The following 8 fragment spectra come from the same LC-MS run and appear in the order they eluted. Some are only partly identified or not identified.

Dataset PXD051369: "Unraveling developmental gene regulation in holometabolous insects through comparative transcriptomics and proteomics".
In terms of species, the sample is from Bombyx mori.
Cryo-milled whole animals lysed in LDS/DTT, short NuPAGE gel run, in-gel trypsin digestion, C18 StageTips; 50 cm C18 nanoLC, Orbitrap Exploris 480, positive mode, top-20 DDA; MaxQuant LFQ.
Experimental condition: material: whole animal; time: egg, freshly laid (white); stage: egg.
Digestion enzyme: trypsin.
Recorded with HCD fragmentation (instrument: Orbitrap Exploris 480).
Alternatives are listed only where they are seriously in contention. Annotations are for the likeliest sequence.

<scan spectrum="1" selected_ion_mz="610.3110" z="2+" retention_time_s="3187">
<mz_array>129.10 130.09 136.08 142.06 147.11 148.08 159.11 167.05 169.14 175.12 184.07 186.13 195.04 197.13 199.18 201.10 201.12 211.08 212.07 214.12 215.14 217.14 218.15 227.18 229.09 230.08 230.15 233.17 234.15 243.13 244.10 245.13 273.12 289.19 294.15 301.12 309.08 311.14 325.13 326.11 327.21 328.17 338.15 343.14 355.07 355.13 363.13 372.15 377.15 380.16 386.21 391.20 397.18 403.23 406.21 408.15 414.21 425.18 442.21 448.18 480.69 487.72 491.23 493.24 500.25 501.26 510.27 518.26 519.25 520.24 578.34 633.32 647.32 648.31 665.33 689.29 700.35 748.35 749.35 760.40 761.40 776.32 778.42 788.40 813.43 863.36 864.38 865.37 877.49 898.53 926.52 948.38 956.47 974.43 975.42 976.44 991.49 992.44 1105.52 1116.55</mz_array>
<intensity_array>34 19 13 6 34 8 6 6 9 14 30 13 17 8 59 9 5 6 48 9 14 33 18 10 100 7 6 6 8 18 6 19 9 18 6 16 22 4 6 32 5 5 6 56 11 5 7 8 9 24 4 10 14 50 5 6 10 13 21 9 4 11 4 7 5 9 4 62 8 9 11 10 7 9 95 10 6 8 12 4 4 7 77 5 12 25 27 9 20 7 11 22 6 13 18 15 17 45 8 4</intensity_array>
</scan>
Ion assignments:
147.11 → y1 +K
218.15 → y2 +A
289.19 → y3 +A
403.23 → y4 +N
518.26 → y5 +N(+0.98)
665.33 → y6 +F
778.42 → y7 +I
877.49 → y8 +V
229.09 → b2 +NN
343.14 → b3 +N
442.21 → b4 +V
129.10 → y1-H2O
130.09 → y1-NH3
201.12 → y2-NH3
386.21 → y4-NH3
648.31 → y6-NH3
211.08 → b2-H2O
212.07 → b2-NH3
325.13 → b3-H2O
326.11 → b3-NH3
425.18 → b4-NH3
201.10 → a2
414.21 → a4
186.13 → internal NV-CO
214.12 → internal NV
230.08 → internal N(+0.98)N
301.12 → internal N(+0.98)NA
327.21 → internal NVI
328.17 → internal NNV
372.15 → internal N(+0.98)NAA
377.15 → internal FN(+0.98)N
Peptide: NNNVIFN(+0.98)NAAK (good)
Mods: deamidation on N7
Share of listed intensity explained: 50%
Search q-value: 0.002

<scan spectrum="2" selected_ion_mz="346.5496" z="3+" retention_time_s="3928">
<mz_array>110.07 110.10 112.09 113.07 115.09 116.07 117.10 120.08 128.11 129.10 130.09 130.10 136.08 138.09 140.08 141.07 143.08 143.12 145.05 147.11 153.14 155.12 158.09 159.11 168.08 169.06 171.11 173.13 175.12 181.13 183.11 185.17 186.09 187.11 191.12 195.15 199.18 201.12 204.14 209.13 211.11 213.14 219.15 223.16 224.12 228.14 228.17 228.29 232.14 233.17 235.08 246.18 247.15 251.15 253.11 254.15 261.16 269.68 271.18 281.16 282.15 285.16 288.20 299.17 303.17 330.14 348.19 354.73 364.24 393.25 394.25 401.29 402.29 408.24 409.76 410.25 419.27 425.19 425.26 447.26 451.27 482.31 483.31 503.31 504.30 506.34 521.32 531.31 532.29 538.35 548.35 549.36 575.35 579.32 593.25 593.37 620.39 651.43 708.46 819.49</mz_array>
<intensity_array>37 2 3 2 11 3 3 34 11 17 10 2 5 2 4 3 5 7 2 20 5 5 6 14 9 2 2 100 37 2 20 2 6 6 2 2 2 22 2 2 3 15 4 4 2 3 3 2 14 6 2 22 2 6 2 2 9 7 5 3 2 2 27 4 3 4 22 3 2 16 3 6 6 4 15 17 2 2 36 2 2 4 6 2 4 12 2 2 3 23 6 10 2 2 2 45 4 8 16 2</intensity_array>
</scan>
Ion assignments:
175.12 → y1 +R
288.20 → y2 +I
425.26 → y3 +H
213.14 → y3 2+
538.35 → y4 +L
269.68 → y4 2+
651.43 → y5 +L
708.46 → y6 +G
354.73 → y6 2+
201.12 → b2 +TV
158.09 → y1-NH3
271.18 → y2-NH3
408.24 → y3-NH3
521.32 → y4-NH3
819.49 → y7-NH3
410.25 → y7-NH3 2+
183.11 → b2-H2O
173.13 → a2
143.12 → internal GL-CO
171.11 → internal GL
186.09 → internal QG
223.16 → internal LH-CO
228.14 → internal VQ
251.15 → internal LH
285.16 → internal VQG
299.17 → internal QGL
364.24 → internal LLH
110.07 → immonium H
112.09 → immonium R-NH3
Peptide: TVQGLLHIR selected as M+1 (firm)
Mods: none
Share of listed intensity explained: 48%
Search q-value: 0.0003

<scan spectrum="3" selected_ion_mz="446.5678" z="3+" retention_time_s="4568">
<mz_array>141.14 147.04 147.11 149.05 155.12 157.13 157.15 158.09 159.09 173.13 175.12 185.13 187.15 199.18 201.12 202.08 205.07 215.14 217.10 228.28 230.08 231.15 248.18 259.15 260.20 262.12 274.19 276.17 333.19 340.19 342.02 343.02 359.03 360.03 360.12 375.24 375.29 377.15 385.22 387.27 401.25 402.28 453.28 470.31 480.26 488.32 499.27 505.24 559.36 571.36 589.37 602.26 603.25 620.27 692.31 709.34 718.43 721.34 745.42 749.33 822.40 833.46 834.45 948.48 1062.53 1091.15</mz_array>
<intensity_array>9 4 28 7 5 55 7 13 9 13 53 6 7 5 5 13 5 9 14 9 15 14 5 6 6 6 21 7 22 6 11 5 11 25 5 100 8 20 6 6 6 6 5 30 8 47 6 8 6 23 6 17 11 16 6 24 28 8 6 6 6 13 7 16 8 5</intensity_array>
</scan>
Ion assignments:
175.12 → y1 +R
274.19 → y2 +V
375.24 → y3 +T
488.32 → y4 +L
571.36 → y5 +T(-18.01)
718.43 → y6 +F
833.46 → y7 +D
948.48 → y8 +D
1062.53 → y9 +N
276.17 → b2 +KF
505.24 → b4 +ND
620.27 → b5 +D
158.09 → y1-NH3
470.31 → y4-H2O
259.15 → b2-NH3
602.26 → b5-H2O
749.33 → b6-H2O
248.18 → a2
173.13 → internal TV-CO
187.15 → internal LT-CO
201.12 → internal TV
202.08 → internal ND-CO
215.14 → internal LT
230.08 → internal ND
262.12 → internal FN
377.15 → internal FND
Peptide: KFNDDFT(-18.01)LTVR (fair)

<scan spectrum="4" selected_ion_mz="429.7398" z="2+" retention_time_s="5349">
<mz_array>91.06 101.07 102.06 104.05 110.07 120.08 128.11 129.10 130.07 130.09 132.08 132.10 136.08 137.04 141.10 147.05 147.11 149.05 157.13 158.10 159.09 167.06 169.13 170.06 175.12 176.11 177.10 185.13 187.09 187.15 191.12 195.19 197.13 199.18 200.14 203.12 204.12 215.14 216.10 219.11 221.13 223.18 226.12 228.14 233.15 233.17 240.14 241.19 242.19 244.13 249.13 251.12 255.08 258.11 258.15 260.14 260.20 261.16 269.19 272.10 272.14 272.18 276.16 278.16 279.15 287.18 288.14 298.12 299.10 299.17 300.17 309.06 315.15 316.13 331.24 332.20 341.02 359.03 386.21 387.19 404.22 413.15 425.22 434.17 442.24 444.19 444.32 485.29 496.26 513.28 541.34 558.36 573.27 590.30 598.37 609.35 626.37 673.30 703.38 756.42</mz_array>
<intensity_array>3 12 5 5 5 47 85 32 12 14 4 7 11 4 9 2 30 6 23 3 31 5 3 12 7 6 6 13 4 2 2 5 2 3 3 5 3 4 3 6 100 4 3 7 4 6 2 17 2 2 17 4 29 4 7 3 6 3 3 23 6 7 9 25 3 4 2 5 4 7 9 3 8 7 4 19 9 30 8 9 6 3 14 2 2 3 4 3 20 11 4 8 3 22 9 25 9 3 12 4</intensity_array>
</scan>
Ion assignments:
147.11 → y1 +K
278.16 → y2 +M
425.22 → y3 +F
496.26 → y4 +A
609.35 → y5 +I
756.42 → y6 +F
249.13 → b2 +TF
129.10 → y1-H2O
130.09 → y1-NH3
260.14 → y2-H2O
221.13 → a2
332.20 → internal FIA
104.05 → immonium M
120.08 → immonium F
Peptide: TFIAFMK selected as M+1 (good)
Mods: none
Share of listed intensity explained: 34%
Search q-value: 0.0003

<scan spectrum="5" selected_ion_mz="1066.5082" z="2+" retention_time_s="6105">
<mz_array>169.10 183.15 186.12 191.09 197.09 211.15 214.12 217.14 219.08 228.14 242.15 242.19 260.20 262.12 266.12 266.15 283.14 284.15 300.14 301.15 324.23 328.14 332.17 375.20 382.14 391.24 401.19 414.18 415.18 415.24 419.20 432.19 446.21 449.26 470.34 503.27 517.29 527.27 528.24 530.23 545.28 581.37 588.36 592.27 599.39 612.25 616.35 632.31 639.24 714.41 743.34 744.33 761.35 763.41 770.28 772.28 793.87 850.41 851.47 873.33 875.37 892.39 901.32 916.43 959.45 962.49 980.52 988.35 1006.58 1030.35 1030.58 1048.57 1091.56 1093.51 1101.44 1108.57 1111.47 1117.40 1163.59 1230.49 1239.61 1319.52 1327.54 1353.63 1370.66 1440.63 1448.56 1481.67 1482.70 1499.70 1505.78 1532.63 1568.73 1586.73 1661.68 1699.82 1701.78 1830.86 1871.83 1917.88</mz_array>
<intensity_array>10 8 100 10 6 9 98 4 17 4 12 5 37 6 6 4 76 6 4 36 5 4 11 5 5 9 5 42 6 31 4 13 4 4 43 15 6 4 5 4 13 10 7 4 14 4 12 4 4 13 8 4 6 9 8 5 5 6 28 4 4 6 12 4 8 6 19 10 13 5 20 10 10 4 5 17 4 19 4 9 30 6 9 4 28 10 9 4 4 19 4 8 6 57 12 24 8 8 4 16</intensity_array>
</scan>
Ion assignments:
260.20 → y2 +LK
470.34 → y4 +PI
714.41 → y6 +DE
851.47 → y7 +H
980.52 → y8 +E
1108.57 → y9 +Q
1239.61 → y10 +M
1370.66 → y11 +M
1499.70 → y12 +E
1586.73 → y13 +S
793.87 → y13 2+
1699.82 → y14 +L
850.41 → y14 2+
1830.86 → y15 +M
1917.88 → y16 +S
959.45 → y16 2+
214.12 → b2 +NV
301.15 → b3 +S
432.19 → b4 +M
545.28 → b5 +L
632.31 → b6 +S
761.35 → b7 +E
892.39 → b8 +M
1532.63 → b13
1661.68 → b14 +E
1871.83 → b16 +PI
242.19 → y2-H2O
581.37 → y5-H2O
1353.63 → y11-NH3
1481.67 → y12-H2O
1568.73 → y13-H2O
197.09 → b2-NH3
283.14 → b3-H2O
414.18 → b4-H2O
527.27 → b5-H2O
743.34 → b7-H2O
744.33 → b7-NH3
875.37 → b8-NH3
186.12 → a2
517.29 → a5
183.15 → internal PI-CO
191.09 → internal SM-CO
211.15 → internal PI
219.08 → internal SM
324.23 → internal PIL
332.17 → internal SML
382.14 → internal EHD
419.20 → internal SMLS
Peptide: NVSMLSEMMQEHDEPILK selected as M+1 (firm)
Mods: none
Share of listed intensity explained: 69%
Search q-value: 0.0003

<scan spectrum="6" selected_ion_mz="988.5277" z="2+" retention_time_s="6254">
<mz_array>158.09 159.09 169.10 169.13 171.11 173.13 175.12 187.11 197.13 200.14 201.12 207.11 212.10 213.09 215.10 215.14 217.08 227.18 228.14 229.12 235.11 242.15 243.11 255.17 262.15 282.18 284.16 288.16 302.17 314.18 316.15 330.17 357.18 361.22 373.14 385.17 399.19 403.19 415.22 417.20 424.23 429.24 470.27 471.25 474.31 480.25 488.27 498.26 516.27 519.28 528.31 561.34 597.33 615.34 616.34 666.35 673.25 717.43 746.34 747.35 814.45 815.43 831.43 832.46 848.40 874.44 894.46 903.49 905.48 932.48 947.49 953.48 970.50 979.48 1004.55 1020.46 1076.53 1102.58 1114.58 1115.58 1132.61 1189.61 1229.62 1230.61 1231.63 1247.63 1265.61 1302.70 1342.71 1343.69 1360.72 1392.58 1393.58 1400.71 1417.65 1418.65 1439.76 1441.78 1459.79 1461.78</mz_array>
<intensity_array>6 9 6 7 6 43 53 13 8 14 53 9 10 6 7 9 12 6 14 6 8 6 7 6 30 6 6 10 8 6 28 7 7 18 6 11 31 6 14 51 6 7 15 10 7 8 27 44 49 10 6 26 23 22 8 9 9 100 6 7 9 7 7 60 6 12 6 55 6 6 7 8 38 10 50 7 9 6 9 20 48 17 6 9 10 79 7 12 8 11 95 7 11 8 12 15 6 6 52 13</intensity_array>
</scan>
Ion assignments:
175.12 → y1 +R
262.15 → y2 +S
361.22 → y3 +V
474.31 → y4 +L
561.34 → y5 +S
717.43 → y7 +GV
832.46 → y8 +N(+0.98)
903.49 → y9 +A
1004.55 → y10 +T
1132.61 → y11 +Q
1247.63 → y12 +D
1360.72 → y13 +L
1459.79 → y14 +V
201.12 → b2 +SL
302.17 → b3 +T
417.20 → b4 +D
516.27 → b5 +V
615.34 → b6 +V
158.09 → y1-NH3
814.45 → y8-H2O
815.43 → y8-NH3
1115.58 → y11-NH3
1229.62 → y12-H2O
1230.61 → y12-NH3
1342.71 → y13-H2O
1343.69 → y13-NH3
1441.78 → y14-H2O
284.16 → b3-H2O
399.19 → b4-H2O
498.26 → b5-H2O
597.33 → b6-H2O
173.13 → a2
488.27 → a5
169.10 → internal VS-H2O
187.11 → internal VS
197.13 → internal LT-H2O
215.10 → internal DV
215.14 → internal LT
217.08 → internal TD
229.12 → internal LD
314.18 → internal DVV
316.15 → internal TDV
330.17 → internal LTD
357.18 → internal LDQ
415.22 → internal TDVV
429.24 → internal LTDV
Peptide: SLTDVVLDQTAN(+0.98)GVSLVSR selected as M+1 (good)
Mods: deamidation on N12
Share of listed intensity explained: 71%

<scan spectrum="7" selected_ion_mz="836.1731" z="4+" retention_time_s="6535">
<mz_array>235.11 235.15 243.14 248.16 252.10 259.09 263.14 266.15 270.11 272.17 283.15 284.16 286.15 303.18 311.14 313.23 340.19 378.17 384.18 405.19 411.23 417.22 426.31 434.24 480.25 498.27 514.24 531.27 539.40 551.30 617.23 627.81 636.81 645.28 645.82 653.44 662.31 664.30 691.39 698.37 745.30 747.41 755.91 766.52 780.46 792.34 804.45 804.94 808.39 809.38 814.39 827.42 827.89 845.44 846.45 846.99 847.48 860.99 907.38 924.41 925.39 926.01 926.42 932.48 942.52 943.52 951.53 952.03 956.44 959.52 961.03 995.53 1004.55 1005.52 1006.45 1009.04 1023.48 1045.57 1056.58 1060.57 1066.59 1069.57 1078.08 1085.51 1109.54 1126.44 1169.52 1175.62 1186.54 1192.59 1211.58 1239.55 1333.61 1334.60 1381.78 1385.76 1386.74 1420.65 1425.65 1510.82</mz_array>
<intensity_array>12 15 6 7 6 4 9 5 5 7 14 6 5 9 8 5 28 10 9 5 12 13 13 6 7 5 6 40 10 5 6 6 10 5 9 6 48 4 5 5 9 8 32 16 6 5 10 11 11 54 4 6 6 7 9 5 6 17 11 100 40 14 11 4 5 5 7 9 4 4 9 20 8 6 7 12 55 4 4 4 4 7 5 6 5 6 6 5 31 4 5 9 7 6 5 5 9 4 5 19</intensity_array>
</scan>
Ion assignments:
303.18 → y2 +QR
417.22 → y3 +N
531.27 → y4 +N
662.31 → y5 +M
809.38 → y6 +F
405.19 → y6 2+
924.41 → y7 +D
1023.48 → y8 +V
1186.54 → y9 +Y
1333.61 → y10 +F
1420.65 → y11 +S
313.23 → b3 +IAK
426.31 → b4 +L
539.40 → b5 +L
653.44 → b6 +N
766.52 → b7 +I
1381.78 → b12
691.39 → b12 2+
1510.82 → b13 +E
755.91 → b13 2+
804.45 → b14 2+ +P
860.99 → b15 2+ +L
961.03 → b17 2+ +EA
1004.55 → b18 2+ +S
1078.08 → b19 2+ +F
286.15 → y2-NH3
514.24 → y4-NH3
645.28 → y5-NH3
792.34 → y6-NH3
907.38 → y7-NH3
1006.45 → y8-NH3
1169.52 → y9-NH3
747.41 → b13-NH3 2+
995.53 → b18-H2O 2+
1069.57 → b19-NH3 2+
235.11 → internal SF
235.15 → internal YV-CO
243.14 → internal LE
263.14 → internal YV
283.15 → internal FY-CO
311.14 → internal FY
340.19 → internal EPL
378.17 → internal YVD
411.23 → internal PLEA
804.94 → b14 2+ isotope
Peptide: IAKLLNIKNDEEEPLEASFYVDFMNNQR selected as M+1 (firm)
Mods: none
Share of listed intensity explained: 66%
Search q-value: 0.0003

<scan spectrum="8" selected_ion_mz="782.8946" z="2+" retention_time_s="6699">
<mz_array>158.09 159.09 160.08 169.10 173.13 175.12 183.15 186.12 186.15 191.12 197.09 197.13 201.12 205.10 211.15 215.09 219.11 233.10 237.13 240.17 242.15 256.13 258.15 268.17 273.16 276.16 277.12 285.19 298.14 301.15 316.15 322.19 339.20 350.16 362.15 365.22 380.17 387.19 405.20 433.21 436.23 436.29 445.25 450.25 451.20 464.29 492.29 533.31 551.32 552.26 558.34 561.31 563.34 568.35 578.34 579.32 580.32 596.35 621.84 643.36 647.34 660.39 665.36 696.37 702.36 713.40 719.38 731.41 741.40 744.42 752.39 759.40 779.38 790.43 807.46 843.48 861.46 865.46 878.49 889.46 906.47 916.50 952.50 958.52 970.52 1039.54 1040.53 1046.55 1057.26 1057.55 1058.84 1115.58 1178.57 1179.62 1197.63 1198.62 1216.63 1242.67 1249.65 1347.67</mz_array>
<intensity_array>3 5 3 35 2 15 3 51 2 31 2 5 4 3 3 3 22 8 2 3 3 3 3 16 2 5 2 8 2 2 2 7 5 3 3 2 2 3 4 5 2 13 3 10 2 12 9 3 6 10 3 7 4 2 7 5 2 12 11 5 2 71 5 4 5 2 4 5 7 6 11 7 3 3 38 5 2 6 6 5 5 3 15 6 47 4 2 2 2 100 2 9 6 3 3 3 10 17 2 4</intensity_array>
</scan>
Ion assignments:
175.12 → y1 +R
445.25 → y4 +GNV
558.34 → y5 +L
744.42 → y6 +W
843.48 → y7 +V
958.52 → y8 +D
1249.65 → y11 +AGY
201.12 → b2 +LS
316.15 → b3 +D
387.19 → b4 +A
158.09 → y1-NH3
1347.67 → y12-NH3
298.14 → b3-H2O
173.13 → a2
159.09 → immonium W
Peptide: LSDAGYDVWLGNVR (good)
Mods: none
Share of listed intensity explained: 8%
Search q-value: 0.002